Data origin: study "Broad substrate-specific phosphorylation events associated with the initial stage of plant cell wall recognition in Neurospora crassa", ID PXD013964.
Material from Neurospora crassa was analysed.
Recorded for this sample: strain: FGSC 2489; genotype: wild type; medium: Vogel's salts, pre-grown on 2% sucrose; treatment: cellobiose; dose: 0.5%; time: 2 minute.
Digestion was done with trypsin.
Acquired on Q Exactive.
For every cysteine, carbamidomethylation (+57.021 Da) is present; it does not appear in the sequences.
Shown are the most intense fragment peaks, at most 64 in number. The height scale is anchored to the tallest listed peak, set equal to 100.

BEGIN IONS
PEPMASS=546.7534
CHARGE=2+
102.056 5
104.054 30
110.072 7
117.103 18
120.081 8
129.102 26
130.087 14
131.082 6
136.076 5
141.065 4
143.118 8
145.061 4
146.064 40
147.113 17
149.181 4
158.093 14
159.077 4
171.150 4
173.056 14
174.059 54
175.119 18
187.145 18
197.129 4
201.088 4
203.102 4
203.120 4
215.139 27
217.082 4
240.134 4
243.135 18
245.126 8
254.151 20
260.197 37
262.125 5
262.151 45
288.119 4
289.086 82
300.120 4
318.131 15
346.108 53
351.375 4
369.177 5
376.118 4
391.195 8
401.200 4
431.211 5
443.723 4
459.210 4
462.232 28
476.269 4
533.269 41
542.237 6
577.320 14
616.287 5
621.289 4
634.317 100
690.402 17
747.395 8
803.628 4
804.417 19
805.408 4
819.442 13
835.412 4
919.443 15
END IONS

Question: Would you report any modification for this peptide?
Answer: Yep: acetylation on the N-terminus.

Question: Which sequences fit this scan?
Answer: {"[+42.0106]-MDGLTAAESR": "99%"}

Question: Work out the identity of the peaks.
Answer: [(175.119, "y1"), (262.151, "y2"), (391.195, "y3"), (462.232, "y4"), (533.269, "y5"), (634.317, "y6"), (747.395, "y7"), (804.417, "y8"), (919.443, "y9"), (174.059, "b1"), (289.086, "b2"), (346.108, "b3"), (158.093, "y1-NH3"), (245.126, "y2-NH3"), (146.064, "a1"), (145.061, "int(DG-CO)"), (173.056, "int(DG)"), (187.145, "int(LT-CO)"), (197.129, "int(LT-H2O)"), (201.088, "int(AE)"), (215.139, "int(LT)"), (217.082, "int(ES)"), (288.119, "int(AES)"), (102.056, "imm. E"), (104.054, "imm. M")]